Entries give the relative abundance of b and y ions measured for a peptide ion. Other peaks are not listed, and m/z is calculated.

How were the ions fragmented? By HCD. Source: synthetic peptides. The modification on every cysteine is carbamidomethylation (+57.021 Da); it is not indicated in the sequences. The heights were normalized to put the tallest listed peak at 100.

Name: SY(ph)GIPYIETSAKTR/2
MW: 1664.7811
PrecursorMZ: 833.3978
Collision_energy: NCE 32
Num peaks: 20
175.119 1 y_1
276.167 1 y_2
331.069 18 b_2
388.090 63 b_3
404.262 1 y_3
453.256 1 y_8++
475.299 1 y_4
501.174 14 b_4
534.788 2 y_9++
562.331 4 y_5
583.314 27 y_10++
598.227 1 b_5
639.856 1 y_11++
663.378 9 y_6
761.291 2 b_6
792.421 17 y_7
905.505 12 y_8
1068.568 7 y_9
1165.621 100 y_10
1335.727 2 y_12

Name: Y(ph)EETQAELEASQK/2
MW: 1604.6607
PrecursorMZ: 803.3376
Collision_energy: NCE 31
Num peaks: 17
147.113 10 y_1
275.171 7 y_2
362.203 36 y_3
373.080 66 b_2
433.241 46 y_4
502.122 17 b_3
562.283 35 y_5
603.170 13 b_4
675.367 42 y_6
731.228 3 b_5
802.266 5 b_6
804.410 47 y_7
875.447 100 y_8
931.308 2 b_7
1003.505 34 y_9
1104.553 53 y_10
1233.596 35 y_11

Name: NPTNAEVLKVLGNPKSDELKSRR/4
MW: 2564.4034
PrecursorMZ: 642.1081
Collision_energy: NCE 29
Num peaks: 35
175.119 22 y_1
212.103 32 b_2
313.151 10 b_3
330.219 20 y_5++
394.741 25 y_6++
405.898 12 y_10+++
418.252 2 y_3
427.194 2 b_4
462.920 5 y_12+++
495.770 8 y_8++
498.231 8 b_5
500.614 12 y_13+++
533.637 27 y_14+++
559.817 5 y_9++
576.336 25 y_15+++
608.344 40 y_10++
647.053 27 y_17+++
665.365 15 y_11++
690.067 38 y_18+++
693.876 100 y_12++
713.746 50 y_19+++
716.727 5 b_20+++
726.342 8 b_7
750.418 92 y_13++
751.761 83 y_20+++
785.443 98 y_21+++
788.474 2 y_6
797.771 5 b_22+++
799.952 85 y_14++
817.794 20 y_22+++
839.426 5 b_8
864.000 30 y_15++
920.542 15 y_16++
970.076 8 y_17++
1034.597 5 y_18++